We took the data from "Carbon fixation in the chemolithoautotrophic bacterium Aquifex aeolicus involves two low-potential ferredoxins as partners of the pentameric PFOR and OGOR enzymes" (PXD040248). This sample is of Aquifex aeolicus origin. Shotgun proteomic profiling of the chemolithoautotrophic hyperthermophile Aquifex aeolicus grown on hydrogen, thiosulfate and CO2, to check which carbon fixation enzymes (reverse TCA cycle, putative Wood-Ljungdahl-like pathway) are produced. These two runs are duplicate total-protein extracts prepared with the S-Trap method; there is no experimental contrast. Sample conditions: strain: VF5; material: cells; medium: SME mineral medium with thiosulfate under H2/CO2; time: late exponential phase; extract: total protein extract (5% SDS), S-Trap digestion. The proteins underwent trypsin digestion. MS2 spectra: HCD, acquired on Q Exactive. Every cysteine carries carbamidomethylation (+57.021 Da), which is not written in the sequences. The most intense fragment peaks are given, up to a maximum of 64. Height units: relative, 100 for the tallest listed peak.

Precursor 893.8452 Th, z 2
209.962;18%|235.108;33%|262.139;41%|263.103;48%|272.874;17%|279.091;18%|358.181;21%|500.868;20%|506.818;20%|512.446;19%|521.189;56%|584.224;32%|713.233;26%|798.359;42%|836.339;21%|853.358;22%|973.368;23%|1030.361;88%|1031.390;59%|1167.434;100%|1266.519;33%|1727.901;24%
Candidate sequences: {"DFEEVHGDTCYGDDK": "99%"}
Modified residues: only the fixed ones
Elemental formula: C74H103N19O31S
Monoisotopic mass: 1785.6788 Da
Precursor mass error: -1.7 ppm
Share of listed intensity explained: 61%
Bond coverage: 7 of 14
From protein: Acetyl-coenzyme A carboxylase carboxyl transferase subunit alpha (accA, O67260)
Location: 85-99
Peaks accounted for:
262.139	y2
973.368	y8
1030.361	y9
1167.434	y10
584.224	y10(2+)
1266.519	y11
836.339	y14(2+)
263.103	b2
521.189	b4
235.108	a2